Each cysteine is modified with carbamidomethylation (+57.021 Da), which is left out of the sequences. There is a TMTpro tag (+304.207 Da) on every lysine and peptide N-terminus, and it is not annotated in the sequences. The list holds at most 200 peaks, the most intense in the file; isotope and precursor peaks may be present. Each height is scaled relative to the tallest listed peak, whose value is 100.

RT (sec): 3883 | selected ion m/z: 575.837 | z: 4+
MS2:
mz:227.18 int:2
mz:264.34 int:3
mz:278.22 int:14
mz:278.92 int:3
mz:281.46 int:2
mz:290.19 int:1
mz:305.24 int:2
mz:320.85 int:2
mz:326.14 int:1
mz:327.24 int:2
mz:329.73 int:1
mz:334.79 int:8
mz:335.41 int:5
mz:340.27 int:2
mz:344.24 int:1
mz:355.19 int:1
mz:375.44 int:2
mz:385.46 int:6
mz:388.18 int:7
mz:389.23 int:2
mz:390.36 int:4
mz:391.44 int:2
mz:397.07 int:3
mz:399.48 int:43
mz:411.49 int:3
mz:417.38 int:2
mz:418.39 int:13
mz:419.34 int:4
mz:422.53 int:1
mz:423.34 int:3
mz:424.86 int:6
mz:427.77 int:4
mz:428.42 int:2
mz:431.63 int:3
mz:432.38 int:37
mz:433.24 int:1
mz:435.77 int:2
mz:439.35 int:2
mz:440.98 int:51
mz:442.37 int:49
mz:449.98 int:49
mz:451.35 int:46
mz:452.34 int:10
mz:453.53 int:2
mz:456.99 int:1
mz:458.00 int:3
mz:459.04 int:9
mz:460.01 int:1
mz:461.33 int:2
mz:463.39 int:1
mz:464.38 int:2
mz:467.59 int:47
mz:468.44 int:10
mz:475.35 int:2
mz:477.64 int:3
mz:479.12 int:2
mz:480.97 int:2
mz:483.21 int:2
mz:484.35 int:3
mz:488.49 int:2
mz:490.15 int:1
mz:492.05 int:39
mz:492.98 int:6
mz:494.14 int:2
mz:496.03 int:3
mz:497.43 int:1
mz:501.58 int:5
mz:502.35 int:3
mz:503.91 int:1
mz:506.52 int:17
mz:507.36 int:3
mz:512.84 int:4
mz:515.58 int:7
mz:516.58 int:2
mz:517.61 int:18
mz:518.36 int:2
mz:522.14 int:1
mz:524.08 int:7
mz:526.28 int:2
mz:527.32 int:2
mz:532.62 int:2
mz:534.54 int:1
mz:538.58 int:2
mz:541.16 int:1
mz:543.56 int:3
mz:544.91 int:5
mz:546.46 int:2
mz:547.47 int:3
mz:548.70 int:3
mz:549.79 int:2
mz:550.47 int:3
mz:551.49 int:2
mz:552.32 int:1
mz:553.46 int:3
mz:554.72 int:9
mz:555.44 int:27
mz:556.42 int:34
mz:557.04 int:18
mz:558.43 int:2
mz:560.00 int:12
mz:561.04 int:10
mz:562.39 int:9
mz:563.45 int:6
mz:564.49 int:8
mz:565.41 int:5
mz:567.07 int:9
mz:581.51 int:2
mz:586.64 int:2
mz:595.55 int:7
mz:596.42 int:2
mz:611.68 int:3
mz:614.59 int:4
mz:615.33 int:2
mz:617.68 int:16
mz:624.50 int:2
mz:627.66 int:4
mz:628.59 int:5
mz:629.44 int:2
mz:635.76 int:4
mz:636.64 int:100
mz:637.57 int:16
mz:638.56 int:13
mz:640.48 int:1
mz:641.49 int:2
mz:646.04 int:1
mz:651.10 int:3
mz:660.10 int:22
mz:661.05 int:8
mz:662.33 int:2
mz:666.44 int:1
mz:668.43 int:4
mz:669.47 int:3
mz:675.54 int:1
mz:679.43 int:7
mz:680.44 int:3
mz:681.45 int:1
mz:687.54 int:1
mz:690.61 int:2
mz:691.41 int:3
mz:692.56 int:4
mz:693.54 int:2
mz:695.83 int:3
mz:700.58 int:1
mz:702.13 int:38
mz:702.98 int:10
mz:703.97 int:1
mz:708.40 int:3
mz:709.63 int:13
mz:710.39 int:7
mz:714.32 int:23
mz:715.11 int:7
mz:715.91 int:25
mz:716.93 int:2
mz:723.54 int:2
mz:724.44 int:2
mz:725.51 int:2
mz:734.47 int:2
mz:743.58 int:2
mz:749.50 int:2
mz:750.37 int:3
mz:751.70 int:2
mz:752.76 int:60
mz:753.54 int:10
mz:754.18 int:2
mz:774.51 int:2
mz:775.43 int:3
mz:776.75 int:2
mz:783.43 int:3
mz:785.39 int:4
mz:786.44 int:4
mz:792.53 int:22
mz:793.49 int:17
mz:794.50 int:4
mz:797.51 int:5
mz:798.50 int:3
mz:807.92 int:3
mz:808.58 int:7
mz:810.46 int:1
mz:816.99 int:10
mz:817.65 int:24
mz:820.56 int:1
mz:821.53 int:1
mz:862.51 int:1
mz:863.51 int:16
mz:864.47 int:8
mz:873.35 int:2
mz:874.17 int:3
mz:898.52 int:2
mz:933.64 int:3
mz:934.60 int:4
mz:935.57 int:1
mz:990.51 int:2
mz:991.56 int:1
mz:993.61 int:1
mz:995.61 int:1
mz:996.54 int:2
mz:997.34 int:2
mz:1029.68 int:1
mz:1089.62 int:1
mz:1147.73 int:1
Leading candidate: IHLETMCEVKK (confident, 99%)
Modifications: only the fixed ones
Formula: C83[13C]21H177N19[15N]6O27S2
Monoisotopic mass: 2299.3214 Da
Source protein: Pyridine nucleotide-disulfide oxidoreductase domain-containing protein 1 (PYROXD1, Q8WU10)
Residues: 255-265
Organism: Homo sapiens
Precursor neutral mass: 2299.319 Da
Stretches of unproven order: none
Peak annotations: 451.35 = y1, 442.37 = y2 2+, 492.05 = y3 2+, 556.42 = y4 2+, 636.64 = y5 2+, 702.13 = y6 2+, 752.76 = y7 2+, 816.99 = y8 2+, 418.39 = b1, 555.44 = b2, 278.22 = b2 2+, 668.43 = b3, 334.79 = b3 2+, 797.51 = b4, 399.48 = b4 2+, 449.98 = b5 2+, 660.10 = b8 2+, 709.63 = b9 2+, 617.68 = b10 3+, 440.98 = b5-H2O 2+, 506.52 = b6-H2O 2+, 419.34 = b1 isotope, 452.34 = y1 isotope

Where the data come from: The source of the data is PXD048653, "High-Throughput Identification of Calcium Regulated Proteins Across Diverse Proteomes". Biological source: Homo sapiens. Proteome integral solubility alteration (PISA) thermal stability assays were used to find proteins whose thermostability changes with calcium, across human cell lysate, yeast lysate and mouse mitochondria. In these runs, HEK293T lysates treated with EGTA, calcium, magnesium or calcium plus magnesium were heated over a 42-62 °C gradient, and the soluble fractions were TMTpro-multiplexed and fractionated. Sample conditions: strain: HEK293T; material: cell lysate, soluble fraction after heating; treatment: thermal gradient 42-62 °C (PISA); fraction: 2. Enzyme: trypsin. Instrument and fragmentation method: Orbitrap Eclipse, CID. Fragments were measured at unit resolution, so match them within 0.5 m/z.